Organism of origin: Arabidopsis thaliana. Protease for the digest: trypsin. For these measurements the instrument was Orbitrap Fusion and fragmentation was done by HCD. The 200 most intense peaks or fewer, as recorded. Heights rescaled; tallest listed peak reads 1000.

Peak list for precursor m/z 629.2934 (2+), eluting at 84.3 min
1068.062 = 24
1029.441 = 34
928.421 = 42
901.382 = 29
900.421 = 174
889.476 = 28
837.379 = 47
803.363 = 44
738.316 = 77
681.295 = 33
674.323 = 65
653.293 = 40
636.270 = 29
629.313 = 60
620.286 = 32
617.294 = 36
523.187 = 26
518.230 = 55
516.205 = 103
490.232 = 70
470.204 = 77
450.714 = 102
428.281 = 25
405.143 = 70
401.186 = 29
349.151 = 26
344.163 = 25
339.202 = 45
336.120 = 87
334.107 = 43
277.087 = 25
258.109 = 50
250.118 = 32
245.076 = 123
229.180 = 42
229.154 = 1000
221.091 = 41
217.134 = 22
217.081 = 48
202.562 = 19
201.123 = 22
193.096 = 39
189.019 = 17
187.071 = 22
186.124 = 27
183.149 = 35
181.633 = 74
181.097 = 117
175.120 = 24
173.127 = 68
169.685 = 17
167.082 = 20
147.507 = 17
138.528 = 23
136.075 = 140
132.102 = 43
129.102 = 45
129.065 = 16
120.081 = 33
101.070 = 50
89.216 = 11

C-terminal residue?
Leucine or isoleucine, i.e. L/I.

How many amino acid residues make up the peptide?
Residues: 11.

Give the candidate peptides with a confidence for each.
AGEM(ox)LYGYQPL
Probability: 0.99

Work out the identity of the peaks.
  101.07 a2
  129.07 b2
  132.10 y1
  136.08 imm. Y
  187.07 int(GE)
  193.10 int(YG-CO)
  221.09 int(YG)
  229.15 y2
  258.11 b3
  277.09 int(EM(ox))
  334.11 int(GEM(ox))
  339.20 y3-H2O
  349.15 int(GYQ)
  405.14 b4
  490.23 a5
  518.23 b5
  617.29 b6-CH4SO
  620.29 prec-H2O²⁺
  681.30 b6
  738.32 b7
  837.38 b8-CH4SO
  901.38 b8
  1029.44 b9

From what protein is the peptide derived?
Allene oxide synthase, chloroplastic (CYP74A, Q96242), residues 412 to 422 (shared; other genes: 3).

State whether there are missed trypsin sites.
Zero.

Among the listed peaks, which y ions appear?
y1 and y2.

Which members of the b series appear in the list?
b2, b3, b4, b5, b6, b7, b8 and b9.